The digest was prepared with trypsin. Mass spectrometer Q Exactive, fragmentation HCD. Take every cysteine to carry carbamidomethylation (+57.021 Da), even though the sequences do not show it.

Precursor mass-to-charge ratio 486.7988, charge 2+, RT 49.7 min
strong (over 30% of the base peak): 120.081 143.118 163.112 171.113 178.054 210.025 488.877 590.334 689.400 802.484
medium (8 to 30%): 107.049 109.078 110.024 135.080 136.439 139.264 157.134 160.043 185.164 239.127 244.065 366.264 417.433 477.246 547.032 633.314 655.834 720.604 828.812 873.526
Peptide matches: {"VALVLCLGK": 0.99}
Mods: only the fixed ones
Molecular formula: C44H81N11O11S
Precursor mass error: -0.7 ppm
Explained intensity: 34%
Observed mass: 971.583 Da
Order not shown by the fragments: C6-K9
Matched peaks:
477.25 y(4)
239.13 y(4)²⁺
590.33 y(5)
689.40 y(6)
802.48 y(7)
873.53 y(8)
171.11 b(2)
143.12 a(2)